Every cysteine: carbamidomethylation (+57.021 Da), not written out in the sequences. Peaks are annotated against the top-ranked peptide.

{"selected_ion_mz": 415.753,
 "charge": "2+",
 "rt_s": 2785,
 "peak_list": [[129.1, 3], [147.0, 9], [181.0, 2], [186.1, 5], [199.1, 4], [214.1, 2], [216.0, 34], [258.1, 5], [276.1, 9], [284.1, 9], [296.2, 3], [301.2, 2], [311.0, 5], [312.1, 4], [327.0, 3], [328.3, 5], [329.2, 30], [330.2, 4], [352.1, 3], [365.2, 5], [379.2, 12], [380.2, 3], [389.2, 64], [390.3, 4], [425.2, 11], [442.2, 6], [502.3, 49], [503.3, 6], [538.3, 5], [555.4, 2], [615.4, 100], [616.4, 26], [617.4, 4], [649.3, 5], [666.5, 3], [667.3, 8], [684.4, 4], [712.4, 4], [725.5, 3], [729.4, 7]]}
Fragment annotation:
615.4,y5+
389.2,y3+
502.3,y4+
216.0,b2+
329.2,b3+
616.4,y5+ isotope
425.2,b4-NH3+
276.1,y2+
147.0,y1+
667.3,b6-NH3+
729.4,y6+
503.3,y4+ isotope
442.2,b4+
258.1,y2-H2O+
365.2,y6++
538.3,b5-NH3+
199.1,b2-NH3+
684.4,b6+
712.4,y6-NH3+
390.3,y3+ isotope
129.1,y1-H2O+
301.2,a3+
555.4,b5+
Top candidate: TNLILEK (confidence 99%)
Mods: none; Calculated mass: 829.4909 Da; Matched intensity: 85%; Bonds covered: 6 of 6; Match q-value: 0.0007; Source protein: Phenylalanine--tRNA ligase beta subunit (pheT, Q601U6); Species: Mesomycoplasma hyopneumoniae

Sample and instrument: The study's record names Mesomycoplasma hyopneumoniae 232 and Mycoplasma feriruminatoris. Experimental condition: strain: 232; material: cells; medium: Hayflick medium without glucose with 0.5% sodium pyruvate; time: 48 h growth. The proteins had been digested by trypsin. Note that the data were acquired on LTQ Orbitrap Velos with CID fragmentation. MS2 resolution: low (0.5 m/z tolerance).